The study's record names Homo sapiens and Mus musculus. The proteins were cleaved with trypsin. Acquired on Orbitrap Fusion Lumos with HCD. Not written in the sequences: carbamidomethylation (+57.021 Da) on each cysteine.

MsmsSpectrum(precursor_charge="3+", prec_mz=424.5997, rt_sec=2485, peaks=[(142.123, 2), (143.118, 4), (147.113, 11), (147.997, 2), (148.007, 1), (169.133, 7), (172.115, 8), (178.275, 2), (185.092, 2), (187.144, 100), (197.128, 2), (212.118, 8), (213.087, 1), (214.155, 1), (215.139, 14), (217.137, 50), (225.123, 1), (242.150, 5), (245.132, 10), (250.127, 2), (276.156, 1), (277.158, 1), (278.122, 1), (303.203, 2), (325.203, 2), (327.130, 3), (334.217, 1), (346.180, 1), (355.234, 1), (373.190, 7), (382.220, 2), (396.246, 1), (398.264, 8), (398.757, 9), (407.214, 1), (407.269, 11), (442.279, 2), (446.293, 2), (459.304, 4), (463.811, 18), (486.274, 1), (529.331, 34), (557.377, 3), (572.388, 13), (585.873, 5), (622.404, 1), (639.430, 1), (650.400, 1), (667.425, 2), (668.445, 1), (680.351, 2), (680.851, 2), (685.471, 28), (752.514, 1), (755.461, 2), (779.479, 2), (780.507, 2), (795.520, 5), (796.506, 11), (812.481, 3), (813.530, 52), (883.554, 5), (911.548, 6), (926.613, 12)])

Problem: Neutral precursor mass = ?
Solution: Result 1270.777 Da; calc: (m/z − 1.00728) × 3.

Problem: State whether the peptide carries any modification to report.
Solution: Negative.

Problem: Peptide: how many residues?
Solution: Residues: 11.

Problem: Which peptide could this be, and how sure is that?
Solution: TLMIQLLRGVK (very high)

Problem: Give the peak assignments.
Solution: y1 at 147.113, y3 at 303.203, y4 at 459.304, y5 at 572.388, y6 at 685.471, y7 at 813.530, y7++ at 407.269, y8 at 926.613, y8++ at 463.811, y9++ at 529.331, y10++ at 585.873, b2 at 215.139, b3 at 346.180, y4-NH3 at 442.279, y6-NH3 at 668.445, y7-NH3 at 796.506, y7-NH3++ at 398.757, b2-H2O at 197.128, a2 at 187.144, internal-IQ-CO at 214.155, internal-LM-CO at 217.137, internal-IQ at 242.150, internal-LM at 245.132, internal-IQL at 355.234, internal-MIQ at 373.190, internal-LMIQ at 486.274

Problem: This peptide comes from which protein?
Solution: Cyclin-dependent kinase 11A (CDK11A, Q9UQ88, Homo sapiens), residues 529 to 539 (other genes whose proteins hold it: 1).

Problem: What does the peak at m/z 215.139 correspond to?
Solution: m/z 215.139: b2, the first 2 residues (TL), charge 1+.

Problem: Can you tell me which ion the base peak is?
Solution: The ion a2 gives the peak at m/z 187.144; it corresponds to the first 2 residues (TL), charge 1+, minus CO.

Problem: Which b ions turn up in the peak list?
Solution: b2 and b3.